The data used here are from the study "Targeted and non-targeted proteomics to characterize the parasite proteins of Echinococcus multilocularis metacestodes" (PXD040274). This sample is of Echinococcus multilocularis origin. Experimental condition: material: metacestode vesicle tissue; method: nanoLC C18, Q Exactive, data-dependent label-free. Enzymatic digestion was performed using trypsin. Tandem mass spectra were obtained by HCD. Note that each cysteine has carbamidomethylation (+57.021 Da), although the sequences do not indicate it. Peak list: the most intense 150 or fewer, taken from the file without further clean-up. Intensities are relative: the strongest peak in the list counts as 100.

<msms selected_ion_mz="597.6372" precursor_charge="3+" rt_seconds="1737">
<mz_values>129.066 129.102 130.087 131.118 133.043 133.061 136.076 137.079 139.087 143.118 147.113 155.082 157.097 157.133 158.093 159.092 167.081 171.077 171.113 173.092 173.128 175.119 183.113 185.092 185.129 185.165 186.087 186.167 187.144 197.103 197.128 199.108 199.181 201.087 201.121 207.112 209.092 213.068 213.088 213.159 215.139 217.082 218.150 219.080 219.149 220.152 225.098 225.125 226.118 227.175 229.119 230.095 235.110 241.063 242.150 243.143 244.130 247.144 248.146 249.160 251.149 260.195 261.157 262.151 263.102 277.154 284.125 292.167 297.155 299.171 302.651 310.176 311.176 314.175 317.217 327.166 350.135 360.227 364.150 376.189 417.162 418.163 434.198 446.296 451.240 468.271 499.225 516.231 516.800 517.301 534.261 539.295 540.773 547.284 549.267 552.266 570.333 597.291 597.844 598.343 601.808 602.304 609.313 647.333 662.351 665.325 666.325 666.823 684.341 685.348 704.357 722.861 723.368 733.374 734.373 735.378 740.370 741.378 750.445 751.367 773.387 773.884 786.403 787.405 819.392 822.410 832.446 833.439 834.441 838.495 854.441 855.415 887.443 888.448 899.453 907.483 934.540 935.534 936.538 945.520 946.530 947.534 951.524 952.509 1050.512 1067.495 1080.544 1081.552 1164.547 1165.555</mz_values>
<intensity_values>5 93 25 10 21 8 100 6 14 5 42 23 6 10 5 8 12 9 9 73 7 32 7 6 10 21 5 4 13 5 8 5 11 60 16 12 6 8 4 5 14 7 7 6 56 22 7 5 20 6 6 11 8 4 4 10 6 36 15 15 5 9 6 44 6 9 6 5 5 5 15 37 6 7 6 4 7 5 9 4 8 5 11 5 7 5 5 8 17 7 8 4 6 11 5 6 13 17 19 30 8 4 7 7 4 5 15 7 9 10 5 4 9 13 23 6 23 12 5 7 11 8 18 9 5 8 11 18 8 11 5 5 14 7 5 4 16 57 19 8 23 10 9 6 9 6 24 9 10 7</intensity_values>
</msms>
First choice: AELANKNYTTDFIYK
Chance of being right: 99%
Other candidates: none found
Modifications: none | Theoretical neutral mass: 1789.8887 Da | Backbone bonds with an ion: 10 of 14 | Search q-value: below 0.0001 | Species: Echinococcus multilocularis | Order not fixed by the main ion series: A1-E2, A4-K6, F12-I13
Peak labels: 147.113: y1+, 310.176: y2+, 570.333: y4+, 685.348: y5+, 786.403: y6+, 887.443: y7+, 1050.512: y8+, 1164.547: y9+, 201.087: b2+, 314.175: b3+, 129.102: y1-H2O+, 130.087: y1-NH3+, 292.167: y2-H2O+, 277.154: y4-NH3++, 723.368: b7-H2O+, 173.092: a2+, 299.171: int LAN, 364.150: int TDF, 376.189: int DFI, 136.076: immonium Y, 137.079: immonium Y M+1, 311.176: y2+ M+1, 787.405: y6+ M+1, 888.448: y7+ M+1, 1165.555: y9+ M+1